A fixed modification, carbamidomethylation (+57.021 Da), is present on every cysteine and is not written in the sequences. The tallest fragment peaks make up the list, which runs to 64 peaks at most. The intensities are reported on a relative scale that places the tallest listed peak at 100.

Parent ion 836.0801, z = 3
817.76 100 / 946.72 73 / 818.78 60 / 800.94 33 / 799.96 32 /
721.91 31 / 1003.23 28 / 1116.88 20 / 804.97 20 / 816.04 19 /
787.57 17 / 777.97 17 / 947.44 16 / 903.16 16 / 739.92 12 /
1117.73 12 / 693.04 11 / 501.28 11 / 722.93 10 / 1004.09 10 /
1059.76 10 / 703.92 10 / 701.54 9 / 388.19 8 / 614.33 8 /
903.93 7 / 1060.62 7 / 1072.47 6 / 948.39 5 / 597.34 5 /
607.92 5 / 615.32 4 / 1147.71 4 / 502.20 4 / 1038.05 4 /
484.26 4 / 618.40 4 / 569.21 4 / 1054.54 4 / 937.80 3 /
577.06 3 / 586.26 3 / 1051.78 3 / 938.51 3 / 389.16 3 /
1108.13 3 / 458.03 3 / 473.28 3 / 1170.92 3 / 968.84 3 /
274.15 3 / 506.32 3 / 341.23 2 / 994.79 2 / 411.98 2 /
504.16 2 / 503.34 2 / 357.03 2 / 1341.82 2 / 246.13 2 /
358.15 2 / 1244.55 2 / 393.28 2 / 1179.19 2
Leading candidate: CLNLISDSNINNSSVAEKEEIR picked at isotope +1 - 0.90
Modifications: only the fixed ones; Chemical formula: C102H173N31O40S; Calculated monoisotopic mass: 2504.2177 Da; Bond coverage: 7 of 21; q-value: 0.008; Protein match: SWI/SNF complex subunit SWI3 (SWI3, P32591); Residues: 743-764; Organism: Saccharomyces cerevisiae; Measured neutral mass: 2505.218 Da (M+1 peak); Order not shown by the fragments: C1-L2, D7-N11, S13-R22
Peak labels:
1147.71 → y10+
903.16 → y16++
946.72 → y17++
1003.23 → y18++
1059.76 → y19++
1116.88 → y20++
274.15 → b2+
388.19 → b3+
501.28 → b4+
614.33 → b5+
701.54 → b6+
1244.55 → b11+
484.26 → b4-NH3+
597.34 → b5-NH3+
246.13 → a2+
473.28 → a4+
389.16 → b3+ 13C
502.20 → b4+ 13C
615.32 → b5+ 13C

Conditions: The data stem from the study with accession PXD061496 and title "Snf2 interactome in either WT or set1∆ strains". The sample comes from Saccharomyces cerevisiae. The study asks whether the histone H3K4 methyltransferase complex SET1C/COMPASS interacts with and methylates the SWI/SNF remodeler subunit Snf2 in vivo. GFP-tagged Snf2 was affinity-purified with GFP nanobodies from wild-type and set1 deletion yeast strains (three biological replicates each, plus untagged controls), and co-purifying proteins and modifications were identified by LC-MS/MS. Sample conditions: material: Snf2-GFP affinity purification; extract: GFP nanobody pull-down, in-gel trypsin digest. Enzymatic digestion was performed using trypsin. Acquired on Orbitrap Fusion. Fragment tolerance: 0.5 m/z.